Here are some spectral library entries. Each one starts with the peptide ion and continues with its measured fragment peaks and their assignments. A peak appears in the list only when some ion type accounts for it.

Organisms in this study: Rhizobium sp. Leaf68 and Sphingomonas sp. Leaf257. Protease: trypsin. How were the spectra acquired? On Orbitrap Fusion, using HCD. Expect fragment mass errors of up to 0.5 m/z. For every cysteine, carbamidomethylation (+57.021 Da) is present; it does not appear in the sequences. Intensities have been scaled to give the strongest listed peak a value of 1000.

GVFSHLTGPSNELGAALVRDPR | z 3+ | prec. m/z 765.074
(120.1 20) (immonium F)
(175.1 64) (y1)
(254.2 24) (y2-H2O)
(255.1 35) (y2-NH3)
(272.2 1000) (y2)
(500.2 35) (a5)
(510.2 28) (b5-H2O)
(528.2 44) (b5)
(529.3 12) (b5 M+1)
(613.4 35) (a6)
(641.4 90) (b6)
(742.4 46) (b7)
(743.4 19) (b7 M+1)
(776.5 23) (y15 2+)
(799.5 24) (b8)
(883.6 40) (y17 2+)
(1002.8 92) (b20-H2O 2+)
(1011.7 613) (b20 2+)
Reliability: confident, 99%